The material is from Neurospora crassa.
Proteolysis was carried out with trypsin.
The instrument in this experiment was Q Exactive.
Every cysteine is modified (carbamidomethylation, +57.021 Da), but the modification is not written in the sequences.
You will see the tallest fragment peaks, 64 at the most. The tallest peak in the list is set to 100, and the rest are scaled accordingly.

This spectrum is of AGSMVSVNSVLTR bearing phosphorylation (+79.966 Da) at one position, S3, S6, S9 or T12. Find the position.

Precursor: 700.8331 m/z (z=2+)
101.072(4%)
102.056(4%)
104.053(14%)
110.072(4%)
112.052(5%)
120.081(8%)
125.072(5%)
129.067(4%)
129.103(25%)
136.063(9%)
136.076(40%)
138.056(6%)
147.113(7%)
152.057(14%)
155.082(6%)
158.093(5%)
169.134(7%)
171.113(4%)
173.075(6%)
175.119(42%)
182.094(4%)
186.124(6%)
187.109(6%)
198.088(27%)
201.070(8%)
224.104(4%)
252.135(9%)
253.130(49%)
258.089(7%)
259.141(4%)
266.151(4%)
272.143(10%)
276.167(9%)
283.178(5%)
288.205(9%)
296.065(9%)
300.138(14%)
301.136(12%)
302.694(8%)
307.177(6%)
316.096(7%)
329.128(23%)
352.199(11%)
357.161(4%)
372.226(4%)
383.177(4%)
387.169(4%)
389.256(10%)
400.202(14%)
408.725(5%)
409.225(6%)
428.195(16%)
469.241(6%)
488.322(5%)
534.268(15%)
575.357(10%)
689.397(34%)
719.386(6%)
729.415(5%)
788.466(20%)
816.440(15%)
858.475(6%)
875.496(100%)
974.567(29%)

Checked against b3 at 296.065, y8 at 875.496 and y9 at 974.567: S3 fits, no fit for S6. Fits S3, not S9: y6 at 689.397, y8 at 875.496 and y9 at 974.567. For y6 at 689.397, y8 at 875.496 and y9 at 974.567, S3 gives a match and placement on T12 gives none. The site is S3, that is, AGS[Phospho]MVSVNSVLTR.

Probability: 99%
Ions assigned: a2 101.07; imm M 104.05; b2 129.07; y1-NH3 158.09; y1 175.12; internal VS 187.11; b3-H3PO4 198.09; y2-NH3 259.14; y2 276.17; b3 296.07; b4-H3PO4 329.13; y3-NH3 372.23; y3 389.26; b5-H3PO4 428.20; y4 488.32; y5 575.36; y6 689.40; y7 788.47; y8-NH3 858.48; y8 875.50; y9 974.57